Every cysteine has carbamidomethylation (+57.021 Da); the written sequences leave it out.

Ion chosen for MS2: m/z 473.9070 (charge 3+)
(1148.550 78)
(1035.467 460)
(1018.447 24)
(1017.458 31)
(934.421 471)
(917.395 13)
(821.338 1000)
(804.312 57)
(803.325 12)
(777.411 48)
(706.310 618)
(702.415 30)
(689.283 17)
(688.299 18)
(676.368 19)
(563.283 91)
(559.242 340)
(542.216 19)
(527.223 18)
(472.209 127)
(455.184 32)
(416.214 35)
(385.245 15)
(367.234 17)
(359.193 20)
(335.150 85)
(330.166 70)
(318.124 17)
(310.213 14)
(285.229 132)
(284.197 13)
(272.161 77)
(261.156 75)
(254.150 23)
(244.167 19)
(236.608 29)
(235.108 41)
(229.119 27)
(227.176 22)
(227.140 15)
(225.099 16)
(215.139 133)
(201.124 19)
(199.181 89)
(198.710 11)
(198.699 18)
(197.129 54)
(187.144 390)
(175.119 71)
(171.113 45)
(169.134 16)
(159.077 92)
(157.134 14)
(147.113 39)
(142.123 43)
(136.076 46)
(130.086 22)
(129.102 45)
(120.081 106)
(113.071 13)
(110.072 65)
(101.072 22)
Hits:
1. TGIITLDFSHCR | 99%
Modifications: only the fixed ones | Elemental formula: C61H98N18O19S | Precursor mass error: +1.1 ppm | Explained intensity: 86% | Neutral mass: 1418.699 Da | Order not shown by the fragments: T1-G2
Ions assigned: 110.072 [immonium H], 120.081 [immonium F], 159.077 [b2], 171.113 [int. GI], 175.119 [y1], 187.144 [int. IT-CO], 197.129 [int. IT-H2O], 199.181 [int. II-CO], 201.124 [int. LD-CO], 215.139 [int. IT], 225.099 [int. SH], 227.176 [int. II], 229.119 [int. LD], 235.108 [int. FS], 236.608 [y3++], 244.167 [a3], 254.150 [b3-H2O], 272.161 [b3], 284.197 [int. GII], 318.124 [y2-NH3], 330.166 [int. TLD], 335.150 [y2], 367.234 [b4-H2O], 385.245 [b4], 455.184 [y3-NH3], 472.209 [y3], 542.216 [y4-NH3], 559.242 [y4], 688.299 [y5-H2O], 689.283 [y5-NH3], 706.310 [y5], 803.325 [y6-H2O], 804.312 [y6-NH3], 821.338 [y6], 917.395 [y7-NH3], 934.421 [y7], 1017.458 [y8-H2O], 1018.447 [y8-NH3], 1035.467 [y8], 1148.550 [y9]

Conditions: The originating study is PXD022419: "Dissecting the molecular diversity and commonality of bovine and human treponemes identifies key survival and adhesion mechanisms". Protein cleavage by trypsin. The mass spectrometer was Q Exactive.